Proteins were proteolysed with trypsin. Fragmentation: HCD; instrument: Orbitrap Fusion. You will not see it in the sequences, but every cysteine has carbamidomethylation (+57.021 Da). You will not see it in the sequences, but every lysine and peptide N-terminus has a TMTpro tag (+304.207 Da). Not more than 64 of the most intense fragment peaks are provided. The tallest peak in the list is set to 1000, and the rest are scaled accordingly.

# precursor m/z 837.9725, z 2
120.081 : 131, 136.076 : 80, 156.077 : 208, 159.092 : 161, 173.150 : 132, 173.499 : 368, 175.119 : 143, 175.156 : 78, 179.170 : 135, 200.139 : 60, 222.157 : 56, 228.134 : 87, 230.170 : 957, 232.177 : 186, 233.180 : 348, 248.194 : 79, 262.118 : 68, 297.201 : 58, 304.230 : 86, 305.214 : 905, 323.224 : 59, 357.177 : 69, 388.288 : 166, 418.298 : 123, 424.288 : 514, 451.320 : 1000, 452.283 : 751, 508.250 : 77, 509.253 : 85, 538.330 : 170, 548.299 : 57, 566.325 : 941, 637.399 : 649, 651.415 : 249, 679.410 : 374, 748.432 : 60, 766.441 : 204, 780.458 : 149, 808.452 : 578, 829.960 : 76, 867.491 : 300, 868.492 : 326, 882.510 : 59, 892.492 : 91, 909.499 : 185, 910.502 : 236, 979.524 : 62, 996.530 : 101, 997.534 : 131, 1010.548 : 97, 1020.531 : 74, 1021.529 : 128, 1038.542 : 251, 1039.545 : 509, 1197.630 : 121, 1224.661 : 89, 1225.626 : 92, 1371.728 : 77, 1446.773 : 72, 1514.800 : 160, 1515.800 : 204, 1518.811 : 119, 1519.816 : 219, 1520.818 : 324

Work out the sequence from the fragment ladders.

The precursor has m/z 837.9725 and charge 2+, which gives a neutral mass of 1673.930 Da.

The y ladder begins at 19.018 (water plus a proton) and is read from the C-terminus:
y1 451.320: +432.302 = K(+304.21)
y2 637.399: +186.079 = W
y3 766.441: +129.042 = E
y4 867.491: +101.050 = T
y5 996.530: +129.039 = E
From the end of the y ladder to the whole peptide (MH+): 678.41 = a gap of unknown composition

The b series is read from the N-terminus and starts from a proton (1.007):
b1 452.283: +451.276 = F with the terminal +304.21
b2 566.325: +114.042 = N
b3 679.410: +113.085 = L/I
b4 808.452: +129.042 = E
b5 909.499: +101.047 = T
b6 1038.542: +129.043 = E
Remainder from the last b ion to MH+ minus water: 618.39 = possibly K(+304.21) + W (order not shown)

Peptide match FNLETEWK; calc. mass 1673.927 Da. Note that the steps do not separate L from I.

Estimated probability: 0.99
Labelled peaks: {"451.320": "y1", "566.325": "b2", "305.214": "whole tag", "452.283": "b1", "637.399": "y2", "808.452": "b4", "424.288": "a1", "679.410": "b3", "868.492": "y4 13C", "867.491": "y4", "1038.542": "b6", "651.415": "a3", "766.441": "y3", "909.499": "b5", "538.330": "a2", "159.092": "imm W", "780.458": "a4", "120.081": "imm F", "996.530": "y5", "1010.548": "a6", "228.134": "NL internal", "1020.531": "b6-H2O", "357.177": "NLE internal", "200.139": "NL-CO internal", "748.432": "y3-H2O"}